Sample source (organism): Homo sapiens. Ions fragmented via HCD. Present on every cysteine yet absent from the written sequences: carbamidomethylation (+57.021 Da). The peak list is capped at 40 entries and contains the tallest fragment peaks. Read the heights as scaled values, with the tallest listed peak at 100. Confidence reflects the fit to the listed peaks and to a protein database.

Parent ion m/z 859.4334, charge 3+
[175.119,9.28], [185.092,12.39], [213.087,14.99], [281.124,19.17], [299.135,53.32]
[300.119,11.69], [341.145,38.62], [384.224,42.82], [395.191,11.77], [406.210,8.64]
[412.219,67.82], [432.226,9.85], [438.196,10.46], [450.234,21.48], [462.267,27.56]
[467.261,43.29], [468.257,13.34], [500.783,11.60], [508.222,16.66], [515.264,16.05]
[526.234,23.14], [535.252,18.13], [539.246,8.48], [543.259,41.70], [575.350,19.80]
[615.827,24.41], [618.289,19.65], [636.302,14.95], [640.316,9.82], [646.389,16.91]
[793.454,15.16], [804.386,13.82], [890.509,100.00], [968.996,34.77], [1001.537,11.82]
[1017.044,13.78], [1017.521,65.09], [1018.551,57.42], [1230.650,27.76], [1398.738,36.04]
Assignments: 175.119 [y1 +R], 462.267 [y4 +STV], 575.350 [y5 +L], 646.389 [y6 +A], 793.454 [y7 +F], 890.509 [y8 +P], 1230.650 [y11 +PDQ], 615.827 [y11^2], 1398.738 [y13 +PA], 968.996 [y18^2], 1017.521 [y19^2 +P], 185.092 [b2 +PS], 299.135 [b3 +N], 412.219 [b4 +L], 543.259 [b5 +M], 640.316 [b6 +P], 1001.537 [y9-NH3], 500.783 [y9-H2O^2], 281.124 [b3-H2O], 395.191 [b4-NH3], 526.234 [b5-NH3], 384.224 [a4], 515.264 [a5], 213.087 [internal PN(+0.98)], 341.145 [internal PN(+0.98)Q], 438.196 [internal PPN(+0.98)Q], 535.252 [internal PPPN(+0.98)Q], 539.246 [internal PPN(+0.98)QT], 636.302 [internal PPPN(+0.98)QT]
Sequence: PSNLMPPPN(+0.98)QTPAPDQPFALSTVR (prob. 0.55) / PSNLMPPPNQ(+0.98)TPAPDQPFALSTVR (prob. 0.40)
Measured neutral mass: 2575.278 Da